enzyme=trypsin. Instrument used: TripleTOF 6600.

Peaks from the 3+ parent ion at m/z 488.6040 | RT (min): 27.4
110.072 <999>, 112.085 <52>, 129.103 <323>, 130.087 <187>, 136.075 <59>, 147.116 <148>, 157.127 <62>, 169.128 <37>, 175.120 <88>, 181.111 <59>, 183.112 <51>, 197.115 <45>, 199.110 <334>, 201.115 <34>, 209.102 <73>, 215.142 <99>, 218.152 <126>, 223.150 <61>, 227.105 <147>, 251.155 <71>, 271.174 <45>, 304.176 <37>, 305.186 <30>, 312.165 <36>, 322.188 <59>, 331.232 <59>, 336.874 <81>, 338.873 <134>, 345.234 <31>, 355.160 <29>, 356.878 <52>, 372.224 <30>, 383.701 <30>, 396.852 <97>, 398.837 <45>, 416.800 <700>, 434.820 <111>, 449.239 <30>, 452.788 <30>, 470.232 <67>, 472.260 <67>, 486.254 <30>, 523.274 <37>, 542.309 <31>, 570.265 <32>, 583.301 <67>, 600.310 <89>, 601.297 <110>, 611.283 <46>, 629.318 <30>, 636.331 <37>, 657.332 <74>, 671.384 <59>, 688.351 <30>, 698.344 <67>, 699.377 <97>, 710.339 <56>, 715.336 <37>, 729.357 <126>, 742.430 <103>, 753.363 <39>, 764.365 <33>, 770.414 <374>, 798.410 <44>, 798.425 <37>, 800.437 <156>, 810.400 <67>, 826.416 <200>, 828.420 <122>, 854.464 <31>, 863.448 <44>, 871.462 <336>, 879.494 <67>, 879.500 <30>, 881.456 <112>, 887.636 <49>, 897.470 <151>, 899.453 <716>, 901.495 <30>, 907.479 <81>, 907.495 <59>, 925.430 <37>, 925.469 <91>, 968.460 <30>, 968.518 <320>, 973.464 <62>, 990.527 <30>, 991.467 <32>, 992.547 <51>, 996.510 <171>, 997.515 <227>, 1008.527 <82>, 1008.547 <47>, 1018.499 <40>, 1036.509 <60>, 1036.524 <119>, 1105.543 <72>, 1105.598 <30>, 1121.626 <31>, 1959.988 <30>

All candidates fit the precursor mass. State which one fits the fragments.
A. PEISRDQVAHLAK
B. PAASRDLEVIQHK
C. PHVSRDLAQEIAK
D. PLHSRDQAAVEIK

A, PEISRDQVAHLAK.

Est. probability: 99%
What each peak is:
m/z 110.07: imm(H)
m/z 129.10: y1-H2O
m/z 130.09: y1-NH3
m/z 199.11: a2
m/z 218.15: y2
m/z 227.11: b2
m/z 322.19: internal AHL
m/z 331.23: y3
m/z 698.34: b6
m/z 798.41: a7
m/z 826.42: b7
m/z 907.48: b8-H2O
m/z 925.47: b8
m/z 968.52: a9
m/z 996.51: b9